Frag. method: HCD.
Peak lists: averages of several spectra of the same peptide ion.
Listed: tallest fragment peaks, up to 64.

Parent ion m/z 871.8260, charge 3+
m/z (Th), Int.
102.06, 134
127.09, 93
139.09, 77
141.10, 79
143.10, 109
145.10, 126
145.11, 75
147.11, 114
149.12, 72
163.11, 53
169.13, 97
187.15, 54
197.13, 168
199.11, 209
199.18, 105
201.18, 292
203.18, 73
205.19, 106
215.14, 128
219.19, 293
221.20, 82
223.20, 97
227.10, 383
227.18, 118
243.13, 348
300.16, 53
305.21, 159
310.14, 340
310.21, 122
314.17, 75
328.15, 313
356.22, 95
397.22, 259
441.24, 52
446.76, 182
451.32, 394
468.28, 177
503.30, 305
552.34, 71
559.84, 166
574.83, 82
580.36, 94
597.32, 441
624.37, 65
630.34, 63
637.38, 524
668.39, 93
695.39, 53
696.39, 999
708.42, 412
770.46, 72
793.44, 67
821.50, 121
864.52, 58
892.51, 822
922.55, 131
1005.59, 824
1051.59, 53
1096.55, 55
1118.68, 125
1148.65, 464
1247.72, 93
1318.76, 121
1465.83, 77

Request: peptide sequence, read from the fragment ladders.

The neutral mass of the precursor (m/z 871.8260, 3+) is 2612.456 Da.

y ladder (C-terminus first), start = water + proton (19.018):
y1 451.32: +432.30 = K(+304.21)
y2 580.36: +129.04 = E
y3 637.38: +57.02 = G
y4 708.42: +71.04 = A
y5 821.50: +113.08 = L/I
y6 922.55: +101.05 = T
y7 1051.59: +129.04 = E
y8 1148.65: +97.06 = P
Between the last y ion and the whole peptide (MH+): 1464.81 = residues left unassigned

Reading the b ions from the N-terminus, with a proton (1.007) as the start:
b1 468.28: +467.27 = Y with the terminal +304.21
b2 597.32: +129.04 = E
b3 696.39: +99.07 = V
b4 793.44: +97.05 = P
b5 892.51: +99.07 = V
b6 1005.59: +113.08 = L/I
b7 1118.68: +113.09 = L/I
b8 1247.72: +129.04 = E
b9 1318.76: +71.04 = A
b10 1465.83: +147.07 = F

This spectrum was matched to (itraq8)-YEVPVIIEAFPETLAGEK(itraq8), which has a computed mass of 2612.456 Da. These steps cannot tell L from I.

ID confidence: 0.99
Peak identities: 451.32: y1 +K(itraq8), 580.36: y2 +E, 637.38: y3 +G, 708.42: y4 +A, 821.50: y5 +L, 922.55: y6 +T, 1051.59: y7 +E, 1148.65: y8 +P, 574.83: y8^2, 468.28: b1 +(itraq8)-Y, 597.32: b2 +E, 696.39: b3 +V, 793.44: b4 +P, 892.51: b5 +V, 1005.59: b6 +I, 1118.68: b7 +I, 1247.72: b8 +E, 1318.76: b9 +A, 1465.83: b10 +F, 668.39: a3, 864.52: a5, 169.13: int VP-CO, 187.15: int TL-CO, 197.13: int VP, 199.11: int PE-CO, 199.18: int II-CO, 215.14: int TL, 227.10: int PE, 227.18: int II, 243.13: int IE, 310.14: int PET-H2O, 310.21: int PVI, 314.17: int IEA, 328.15: int PET, 356.22: int IIE, 441.24: int PETL, 552.34: int PVIIE, 102.06: imm(E), 305.21: cleaved tag